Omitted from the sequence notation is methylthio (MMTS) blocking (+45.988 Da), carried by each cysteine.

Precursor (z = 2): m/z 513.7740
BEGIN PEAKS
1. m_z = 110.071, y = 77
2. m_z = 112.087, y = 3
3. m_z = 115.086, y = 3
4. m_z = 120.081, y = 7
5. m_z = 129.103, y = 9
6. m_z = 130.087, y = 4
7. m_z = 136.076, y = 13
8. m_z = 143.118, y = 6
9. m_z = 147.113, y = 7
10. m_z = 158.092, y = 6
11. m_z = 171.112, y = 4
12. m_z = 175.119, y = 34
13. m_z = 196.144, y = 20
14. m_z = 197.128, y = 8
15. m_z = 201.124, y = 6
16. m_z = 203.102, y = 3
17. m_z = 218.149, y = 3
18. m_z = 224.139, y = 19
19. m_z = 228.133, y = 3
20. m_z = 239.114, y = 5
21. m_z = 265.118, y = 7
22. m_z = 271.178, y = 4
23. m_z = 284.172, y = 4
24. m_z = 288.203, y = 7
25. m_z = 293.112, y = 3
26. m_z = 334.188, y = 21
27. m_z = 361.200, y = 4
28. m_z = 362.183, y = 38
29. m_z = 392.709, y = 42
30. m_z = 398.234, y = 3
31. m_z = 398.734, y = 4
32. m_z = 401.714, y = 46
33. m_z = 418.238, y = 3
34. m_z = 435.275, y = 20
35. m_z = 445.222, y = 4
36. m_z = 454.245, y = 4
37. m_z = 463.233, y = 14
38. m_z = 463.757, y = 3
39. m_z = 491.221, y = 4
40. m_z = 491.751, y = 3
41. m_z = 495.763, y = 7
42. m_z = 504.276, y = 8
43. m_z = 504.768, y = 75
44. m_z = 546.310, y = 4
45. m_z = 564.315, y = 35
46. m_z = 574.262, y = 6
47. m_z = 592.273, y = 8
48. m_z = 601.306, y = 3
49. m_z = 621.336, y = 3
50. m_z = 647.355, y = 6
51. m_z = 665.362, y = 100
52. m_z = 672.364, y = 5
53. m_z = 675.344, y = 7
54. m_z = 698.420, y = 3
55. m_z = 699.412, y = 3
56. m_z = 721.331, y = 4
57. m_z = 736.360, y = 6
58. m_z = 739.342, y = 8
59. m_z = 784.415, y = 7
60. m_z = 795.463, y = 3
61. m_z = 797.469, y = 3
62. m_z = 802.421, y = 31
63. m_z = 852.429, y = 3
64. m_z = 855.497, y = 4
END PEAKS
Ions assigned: y1 175.119 | y2 288.203 | y3 435.275 | y4 564.315 | y5 665.362 | y6 802.421 | y6++ 401.714 | b3 362.183 | b4 463.233 | b5 592.273 | b6 739.342 | b7 852.429 | y1-NH3 158.092 | y2-NH3 271.178 | y5-H2O 647.355 | y6-H2O 784.415 | y6-H2O++ 392.709 | b4-H2O 445.222 | b5-H2O 574.262 | b6-H2O 721.331 | a2 197.128 | a3 334.188 | precursor-H2O++ 504.768 | int. HT 239.114 | imm(H) 110.071 | imm(R-NH3) 112.087 | imm(F) 120.081
Match: (-17.03)-QLHTEFLR
Estimated confidence: 0.99
Modifications: cyclisation to pyroglutamate on the N-terminus | Molecular formula: C47H71N13O13 | Precursor mass error: +3.9 ppm | Intensity explained: 75% | Bond coverage: 6 of 7 | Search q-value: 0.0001 | Precursor neutral mass: 1025.533 Da

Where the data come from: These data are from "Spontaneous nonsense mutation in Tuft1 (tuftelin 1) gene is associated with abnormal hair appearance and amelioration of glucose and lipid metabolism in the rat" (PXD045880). The specimen is from Rattus norvegicus. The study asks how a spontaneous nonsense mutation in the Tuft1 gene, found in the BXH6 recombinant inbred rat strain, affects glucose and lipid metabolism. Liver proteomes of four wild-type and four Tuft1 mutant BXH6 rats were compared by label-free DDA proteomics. For digestion, trypsin was used. Acquisition details: instrument Orbitrap Exploris 480, fragmentation HCD.